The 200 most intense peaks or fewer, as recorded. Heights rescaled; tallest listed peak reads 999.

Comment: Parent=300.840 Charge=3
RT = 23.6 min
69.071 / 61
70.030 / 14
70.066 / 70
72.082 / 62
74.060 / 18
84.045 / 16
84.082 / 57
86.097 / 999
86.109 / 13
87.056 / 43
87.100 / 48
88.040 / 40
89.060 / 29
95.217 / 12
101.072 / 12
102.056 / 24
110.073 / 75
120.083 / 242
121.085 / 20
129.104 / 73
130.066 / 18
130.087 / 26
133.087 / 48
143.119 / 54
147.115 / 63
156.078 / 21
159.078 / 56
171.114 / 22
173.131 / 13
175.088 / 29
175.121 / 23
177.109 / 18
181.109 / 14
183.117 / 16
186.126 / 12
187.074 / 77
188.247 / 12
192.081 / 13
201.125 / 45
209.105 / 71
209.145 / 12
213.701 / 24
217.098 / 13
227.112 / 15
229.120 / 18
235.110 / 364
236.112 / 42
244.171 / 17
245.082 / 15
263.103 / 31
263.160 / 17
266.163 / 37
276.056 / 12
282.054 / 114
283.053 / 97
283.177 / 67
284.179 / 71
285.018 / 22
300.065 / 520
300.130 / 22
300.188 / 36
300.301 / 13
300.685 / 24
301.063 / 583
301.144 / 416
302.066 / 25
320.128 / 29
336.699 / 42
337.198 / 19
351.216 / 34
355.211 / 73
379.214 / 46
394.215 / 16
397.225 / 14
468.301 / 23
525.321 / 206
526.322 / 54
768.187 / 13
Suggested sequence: IDFGLAHK, 0.50; or IDFGIAHK, 0.50
The sequence fits with Ile and with Leu.
Annotation, taking the likeliest candidate:
74.060: y_1++
84.082: immonium K-NH3
86.097: immonium L/I
87.100: immonium L/I isotope
88.040: immonium D
110.073: immonium H
120.083: immonium F
121.085: immonium F isotope
129.104: y_1-H2O+
130.087: y_1-NH3+
143.119: internal-GL-CO
147.115: y_1+
171.114: internal-GL
181.109: internal-AH-CO
201.125: a_2+
209.105: internal-AH
229.120: b_2+
263.160: y_5++
266.163: y_2-H2O+
284.179: y_2+
320.128: internal-DFG
336.699: y_6++
337.198: y_6++ isotope
355.211: y_3+
379.214: internal-GLAH
394.215: y_7++
468.301: y_4+
525.321: y_5+
526.322: y_5+ isotope

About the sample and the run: The biological material was derived from Homo sapiens. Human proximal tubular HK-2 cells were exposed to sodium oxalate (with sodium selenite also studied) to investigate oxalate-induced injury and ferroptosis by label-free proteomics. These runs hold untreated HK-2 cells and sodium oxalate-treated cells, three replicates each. Sample details: strain: HK-2; material: cells. The digest was prepared with trypsin. These are HCD spectra acquired on Q Exactive.